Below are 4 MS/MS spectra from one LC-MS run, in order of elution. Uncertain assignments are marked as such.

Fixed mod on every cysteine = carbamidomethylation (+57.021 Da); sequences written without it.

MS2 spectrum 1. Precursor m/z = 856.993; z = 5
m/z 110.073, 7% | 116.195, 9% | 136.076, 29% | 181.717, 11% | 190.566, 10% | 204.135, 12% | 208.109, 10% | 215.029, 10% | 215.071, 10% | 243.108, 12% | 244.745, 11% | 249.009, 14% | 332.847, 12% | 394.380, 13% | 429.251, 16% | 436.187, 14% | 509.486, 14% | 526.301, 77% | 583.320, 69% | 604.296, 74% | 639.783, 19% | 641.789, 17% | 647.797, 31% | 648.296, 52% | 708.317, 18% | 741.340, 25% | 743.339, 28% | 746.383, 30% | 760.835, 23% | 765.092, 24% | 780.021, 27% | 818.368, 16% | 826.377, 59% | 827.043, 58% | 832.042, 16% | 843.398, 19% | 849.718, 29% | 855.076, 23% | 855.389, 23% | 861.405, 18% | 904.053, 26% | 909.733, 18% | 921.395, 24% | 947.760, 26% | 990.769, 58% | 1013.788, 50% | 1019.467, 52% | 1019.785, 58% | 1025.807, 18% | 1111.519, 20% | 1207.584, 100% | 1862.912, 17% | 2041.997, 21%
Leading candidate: QPHGGQQKPSYGSGYQSHQGQQQSYNQSPYSNYGPPQGK as its M+1 isotope
Posterior probability: 0.35
Other possibilities: -
Precursor neutral mass: 4279.929 Da (M+1 peak)
Matched peaks: y11 = 1207.584; y5 = 526.301; y11(2+) = 604.296; y6 = 583.320; y12(2+) 13C = 648.296; y12(2+) = 647.797; y7 = 746.383; Y immonium = 136.076; y8-17 = 843.398; b23(3+) = 832.042; y4 = 429.251; SGYQ internal = 436.187; y2 = 204.135; GGQ internal = 243.108; b2-18 = 208.109; H immonium = 110.073

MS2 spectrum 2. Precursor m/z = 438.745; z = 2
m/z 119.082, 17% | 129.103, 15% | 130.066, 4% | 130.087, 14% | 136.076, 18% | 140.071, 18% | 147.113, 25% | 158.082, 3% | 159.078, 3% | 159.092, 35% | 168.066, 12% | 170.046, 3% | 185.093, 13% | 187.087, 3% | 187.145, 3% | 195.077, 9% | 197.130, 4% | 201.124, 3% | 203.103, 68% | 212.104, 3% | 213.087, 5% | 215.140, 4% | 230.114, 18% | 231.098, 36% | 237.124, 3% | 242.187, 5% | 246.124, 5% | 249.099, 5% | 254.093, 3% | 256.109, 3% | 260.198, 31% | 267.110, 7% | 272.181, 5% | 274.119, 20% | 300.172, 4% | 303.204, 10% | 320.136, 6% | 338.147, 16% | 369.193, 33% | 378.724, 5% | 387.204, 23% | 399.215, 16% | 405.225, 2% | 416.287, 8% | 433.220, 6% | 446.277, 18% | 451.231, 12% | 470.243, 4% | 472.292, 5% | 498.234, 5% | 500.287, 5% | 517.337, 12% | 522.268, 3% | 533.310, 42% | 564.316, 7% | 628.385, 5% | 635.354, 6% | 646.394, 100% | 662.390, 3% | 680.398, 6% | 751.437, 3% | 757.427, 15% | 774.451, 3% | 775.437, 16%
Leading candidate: TQ(+0.98)LSWLK
Posterior probability: 0.98
Other possibilities: -
Chemical formula: C41H65N9O12; Calculated mass: 875.4753 Da; Taxon: Homo sapiens; Precursor neutral mass: 875.475 Da
Matched peaks: y5 = 646.394; a2 = 203.103; y4 = 533.310; b2 = 231.098; W immonium = 159.092; LSW-18 internal = 369.193; y2 = 260.198; y1 = 147.113; LSW internal = 387.204; SW internal = 274.119; y3 = 446.277; y6 = 775.437; y1-18 = 129.103; y6-18 = 757.427; y1-17 = 130.087; y5-18 = 628.385; y2-18 = 242.187; LSWL internal = 500.287; SW-28 internal = 246.124; b2-18 = 213.087; WL internal = 300.172; LS internal = 201.124; SW-18 internal = 256.109

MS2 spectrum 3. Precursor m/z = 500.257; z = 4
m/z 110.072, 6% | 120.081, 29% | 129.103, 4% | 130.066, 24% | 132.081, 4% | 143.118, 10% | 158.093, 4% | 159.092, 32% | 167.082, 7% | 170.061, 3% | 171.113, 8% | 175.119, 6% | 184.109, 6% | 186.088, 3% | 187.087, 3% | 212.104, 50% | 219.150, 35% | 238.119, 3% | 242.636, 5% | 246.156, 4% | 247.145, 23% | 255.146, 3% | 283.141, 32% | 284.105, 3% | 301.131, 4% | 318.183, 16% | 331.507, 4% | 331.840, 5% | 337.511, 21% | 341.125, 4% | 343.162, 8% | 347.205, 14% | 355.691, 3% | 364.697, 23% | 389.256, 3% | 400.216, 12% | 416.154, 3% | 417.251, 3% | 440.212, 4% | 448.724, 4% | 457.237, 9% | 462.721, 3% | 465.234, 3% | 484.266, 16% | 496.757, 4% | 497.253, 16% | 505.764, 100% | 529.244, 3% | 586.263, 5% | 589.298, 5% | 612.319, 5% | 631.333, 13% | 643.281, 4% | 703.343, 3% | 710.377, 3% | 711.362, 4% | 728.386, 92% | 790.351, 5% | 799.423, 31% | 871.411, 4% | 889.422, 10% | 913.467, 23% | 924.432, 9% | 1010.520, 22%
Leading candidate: FVAVGDWGGVPNAPFHTAR
Posterior probability: 0.99
Other possibilities: -
Chemical formula: C93H132N26O24; Calculated mass: 1996.9908 Da; Taxon: Homo sapiens; Precursor neutral mass: 1996.999 Da
Matched peaks: y9(2+) = 505.764; y6 = 728.386; PN internal = 212.104; a2 = 219.150; W immonium = 159.092; PNA internal = 283.141; y7 = 799.423; F immonium = 120.081; y6(2+) = 364.697; y8 = 913.467; b2 = 247.145; y9 = 1010.520; y9(3+) = 337.511; y9-17(2+) = 497.253; b3 = 318.183; y4 = 484.266; y3 = 347.205; y5 = 631.333; y7(2+) = 400.216; b9 = 889.422; VA-28 internal = 143.118; y8(2+) = 457.237; AVGD internal = 343.162; VA internal = 171.113; y1 = 175.119; PN-28 internal = 184.109; H immonium = 110.072; b6 = 589.298; y12(2+) = 612.319; y4(2+) = 242.636; y2 = 246.156; y6-17 = 711.362; WGG internal = 301.131; y1-17 = 158.093; b9-18 = 871.411; y9-18(2+) = 496.757; y8-17(2+) = 448.724; a4 = 389.256; y6-18 = 710.377; y6-18(2+) = 355.691; NA internal = 186.088; b4 = 417.251

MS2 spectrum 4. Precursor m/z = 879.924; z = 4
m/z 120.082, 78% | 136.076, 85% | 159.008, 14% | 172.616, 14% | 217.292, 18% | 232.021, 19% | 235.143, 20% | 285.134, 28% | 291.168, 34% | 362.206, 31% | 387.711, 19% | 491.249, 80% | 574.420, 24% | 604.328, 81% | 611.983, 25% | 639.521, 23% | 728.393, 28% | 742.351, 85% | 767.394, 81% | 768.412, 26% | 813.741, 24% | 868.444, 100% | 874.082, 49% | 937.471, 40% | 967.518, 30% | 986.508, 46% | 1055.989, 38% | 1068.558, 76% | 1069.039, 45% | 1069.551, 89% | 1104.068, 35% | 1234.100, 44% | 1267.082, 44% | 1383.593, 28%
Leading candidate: FHYGTEDSLGGFAYVEISSKEMTVTYIEASGK
Posterior probability: 0.90
Other possibilities: -
Chemical formula: C158H234N36O53S; Calculated mass: 3515.6443 Da; Taxon: Homo sapiens; Precursor neutral mass: 3515.667 Da
Matched peaks: y8 = 868.444; Y immonium = 136.076; y6 = 604.328; y7 = 767.394; y5 = 491.249; F immonium = 120.082; y10 = 1068.558; y18(2+) = 986.508; y23(2+) = 1234.100; b23-17(2+) = 1267.082; y3 = 291.168; y4 = 362.206; y9 = 967.518; b2 = 285.134

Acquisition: The biological material was derived from Homo sapiens. The proteins were cleaved with trypsin. MS2 fragmentation method: HCD.